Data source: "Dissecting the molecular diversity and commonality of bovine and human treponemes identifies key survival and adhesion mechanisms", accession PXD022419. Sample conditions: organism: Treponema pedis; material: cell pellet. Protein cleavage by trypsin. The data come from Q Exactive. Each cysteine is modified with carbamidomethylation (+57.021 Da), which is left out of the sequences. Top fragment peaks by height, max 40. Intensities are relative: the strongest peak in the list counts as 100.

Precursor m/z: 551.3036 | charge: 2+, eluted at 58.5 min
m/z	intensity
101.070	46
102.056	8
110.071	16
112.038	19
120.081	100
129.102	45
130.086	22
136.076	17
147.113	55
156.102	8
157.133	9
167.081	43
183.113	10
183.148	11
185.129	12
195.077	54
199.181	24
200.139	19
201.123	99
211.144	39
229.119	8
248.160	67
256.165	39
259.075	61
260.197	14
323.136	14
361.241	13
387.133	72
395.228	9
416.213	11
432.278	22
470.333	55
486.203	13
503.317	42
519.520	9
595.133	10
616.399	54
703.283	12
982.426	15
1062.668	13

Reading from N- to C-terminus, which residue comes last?
Lysine, symbol K.

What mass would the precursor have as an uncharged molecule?
It is 1100.593 Da, since (m/z − 1.00728) × 2 gives that value.

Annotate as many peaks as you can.
y(1) +K = 147.113 | y(2) +T = 248.160 | y(3) +L = 361.241 | y(4) +A = 432.278 | y(5) +A = 503.317 | y(6) +L = 616.399 | b(1) +(-17.03)-Q = 112.038 | b(2) +M(+15.99) = 259.075 | b(3) +Q = 387.133 | b(4) +V = 486.203 | y(1)-H2O = 129.102 | y(1)-NH3 = 130.086 | b(2)-CH4SO = 195.077 | b(3)-CH4SO = 323.136 | int LAA = 256.165 | Q immonium = 101.070

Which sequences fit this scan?
1. (-17.03)-QM(+15.99)QVLAALTK (prob. 99%)

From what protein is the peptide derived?
methylaspartate ammonia-lyase (TPE_1176, S6A3L3, Treponema pedis), residues 284 to 293.

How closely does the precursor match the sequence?
The deviation from the calculated m/z of 551.3023 is +2.4 ppm.

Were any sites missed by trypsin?
None.

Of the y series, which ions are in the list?
y1, y2, y3, y4, y5 and y6.